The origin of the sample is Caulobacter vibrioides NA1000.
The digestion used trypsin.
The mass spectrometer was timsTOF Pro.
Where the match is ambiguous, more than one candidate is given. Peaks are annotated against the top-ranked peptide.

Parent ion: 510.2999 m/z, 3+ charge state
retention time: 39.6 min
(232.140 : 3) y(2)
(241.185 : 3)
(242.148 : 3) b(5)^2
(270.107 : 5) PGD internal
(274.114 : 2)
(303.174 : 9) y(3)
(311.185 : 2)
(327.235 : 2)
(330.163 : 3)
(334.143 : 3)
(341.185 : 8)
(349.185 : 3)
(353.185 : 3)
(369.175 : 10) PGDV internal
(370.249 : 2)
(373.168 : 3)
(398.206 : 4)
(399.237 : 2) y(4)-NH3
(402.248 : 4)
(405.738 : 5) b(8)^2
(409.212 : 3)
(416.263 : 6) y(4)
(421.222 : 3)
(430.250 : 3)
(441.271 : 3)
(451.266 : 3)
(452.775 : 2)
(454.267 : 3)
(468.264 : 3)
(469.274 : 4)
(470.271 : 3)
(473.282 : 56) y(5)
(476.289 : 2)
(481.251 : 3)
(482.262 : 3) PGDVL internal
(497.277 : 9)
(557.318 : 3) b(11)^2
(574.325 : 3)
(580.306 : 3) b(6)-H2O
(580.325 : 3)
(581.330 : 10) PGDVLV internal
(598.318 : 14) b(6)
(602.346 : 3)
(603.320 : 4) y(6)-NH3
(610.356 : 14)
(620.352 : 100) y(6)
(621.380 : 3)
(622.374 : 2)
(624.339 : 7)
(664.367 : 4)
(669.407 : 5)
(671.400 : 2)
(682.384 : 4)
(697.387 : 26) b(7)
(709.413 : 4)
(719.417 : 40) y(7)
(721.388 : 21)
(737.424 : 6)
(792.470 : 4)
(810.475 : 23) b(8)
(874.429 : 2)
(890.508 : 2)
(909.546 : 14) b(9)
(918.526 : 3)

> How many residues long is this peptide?
15 residues.

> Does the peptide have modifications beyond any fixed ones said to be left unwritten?
No.

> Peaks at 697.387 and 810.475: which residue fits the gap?
Gap 113.088: leucine or isoleucine (L/I), residue mass 113.084.

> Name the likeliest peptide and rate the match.
TVKPGDVLVFGLAGR
Confidence in the match: almost certain, 99%

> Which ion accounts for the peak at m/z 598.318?
m/z 598.318: b(6), the first 6 residues (TVKPGD), charge 1+.

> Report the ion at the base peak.
m/z 620.352, ion y(6), the last 6 residues (FGLAGR), charge 1+.

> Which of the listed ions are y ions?
y2, y3, y4, y5, y6 and y7.